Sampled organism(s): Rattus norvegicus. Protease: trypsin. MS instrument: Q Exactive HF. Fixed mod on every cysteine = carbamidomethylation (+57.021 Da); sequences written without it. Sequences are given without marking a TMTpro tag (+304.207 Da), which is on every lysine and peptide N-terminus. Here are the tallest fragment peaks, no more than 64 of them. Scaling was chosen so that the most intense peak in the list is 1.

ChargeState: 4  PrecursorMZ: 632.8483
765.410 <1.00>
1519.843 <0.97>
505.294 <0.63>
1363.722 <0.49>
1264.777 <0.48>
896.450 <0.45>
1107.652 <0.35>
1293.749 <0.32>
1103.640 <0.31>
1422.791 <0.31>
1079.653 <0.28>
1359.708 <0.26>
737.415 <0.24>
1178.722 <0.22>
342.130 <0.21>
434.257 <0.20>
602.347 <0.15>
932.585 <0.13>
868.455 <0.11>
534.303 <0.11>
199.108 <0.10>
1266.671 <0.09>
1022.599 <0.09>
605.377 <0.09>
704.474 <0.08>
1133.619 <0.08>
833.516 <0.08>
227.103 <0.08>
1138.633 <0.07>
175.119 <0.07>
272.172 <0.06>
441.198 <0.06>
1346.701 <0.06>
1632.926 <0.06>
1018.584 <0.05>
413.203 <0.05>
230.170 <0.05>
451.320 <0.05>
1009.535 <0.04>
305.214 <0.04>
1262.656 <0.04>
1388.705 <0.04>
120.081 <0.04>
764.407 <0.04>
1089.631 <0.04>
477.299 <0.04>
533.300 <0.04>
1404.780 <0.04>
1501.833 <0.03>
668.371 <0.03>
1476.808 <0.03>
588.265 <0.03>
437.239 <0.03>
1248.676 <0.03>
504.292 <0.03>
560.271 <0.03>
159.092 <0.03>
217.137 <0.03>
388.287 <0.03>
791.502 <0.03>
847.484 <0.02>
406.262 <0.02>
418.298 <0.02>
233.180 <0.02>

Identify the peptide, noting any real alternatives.
EAPYMLPEDVFVEKPR
ID confidence: almost certain

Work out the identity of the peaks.
765.41 b_4
1519.84 y_10
505.29 b_2
896.45 b_5
1293.75 y_8
1422.79 y_9
1079.65 y_6
737.42 a_4
1178.72 y_7
342.13 internal-PED
434.26 b_1
602.35 b_3
932.59 y_5
868.46 a_5
199.11 internal-PE-CO
704.47 y_3
833.52 y_4
227.10 internal-PE
175.12 y_1
272.17 y_2
441.20 internal-PEDV
1632.93 y_11
1009.54 b_6
305.21 whole tag
120.08 Imm-F
477.30 a_2
1404.78 y_9-H2O
1501.83 y_10-H2O
588.27 internal-PEDVF
406.26 a_1

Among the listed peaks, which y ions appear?
y1, y2, y3, y4, y5, y6, y7, y8, y9, y10 and y11.